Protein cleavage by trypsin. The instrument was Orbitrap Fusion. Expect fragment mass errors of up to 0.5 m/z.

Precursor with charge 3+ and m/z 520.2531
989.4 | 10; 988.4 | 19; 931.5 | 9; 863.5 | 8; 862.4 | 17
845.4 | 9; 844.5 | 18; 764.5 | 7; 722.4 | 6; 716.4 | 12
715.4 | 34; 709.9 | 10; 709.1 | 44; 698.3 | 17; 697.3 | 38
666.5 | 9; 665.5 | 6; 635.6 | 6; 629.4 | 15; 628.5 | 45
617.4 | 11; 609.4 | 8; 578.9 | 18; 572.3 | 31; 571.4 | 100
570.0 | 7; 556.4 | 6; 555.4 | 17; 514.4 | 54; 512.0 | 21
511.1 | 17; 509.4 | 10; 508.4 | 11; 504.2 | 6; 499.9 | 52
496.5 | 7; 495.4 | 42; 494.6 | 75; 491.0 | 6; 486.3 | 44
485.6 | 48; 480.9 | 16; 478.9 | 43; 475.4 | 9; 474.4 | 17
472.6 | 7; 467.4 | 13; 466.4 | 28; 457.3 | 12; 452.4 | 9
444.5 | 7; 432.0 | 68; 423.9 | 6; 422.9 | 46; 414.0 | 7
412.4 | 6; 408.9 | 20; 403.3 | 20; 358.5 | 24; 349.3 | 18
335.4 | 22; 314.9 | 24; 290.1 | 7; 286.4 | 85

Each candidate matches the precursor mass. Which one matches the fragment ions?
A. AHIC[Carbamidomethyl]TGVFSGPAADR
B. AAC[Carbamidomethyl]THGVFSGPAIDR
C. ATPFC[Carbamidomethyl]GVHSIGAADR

Answer: B

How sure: 99%
Peak annotations:
290.1 → y2
403.3 → y3
474.4 → y4
571.4 → y5
286.4 → y5++
628.5 → y6
314.9 → y6++
715.4 → y7
358.5 → y7++
862.4 → y8
432.0 → y8++
709.1 → y13++
697.3 → b7
844.5 → b8
422.9 → b8++
931.5 → b9
466.4 → b9++
988.4 → b10
494.6 → b10++
635.6 → b13++
349.3 → b7++ or y7-H2O++
457.3 → y4-NH3 or b9-H2O++
514.4 → parent-H2O+++
572.3 → y5 isotope
629.4 → y6 isotope
698.3 → b7 isotope
716.4 → y7 isotope
845.4 → b8 isotope
863.5 → y8 isotope
989.4 → b10 isotope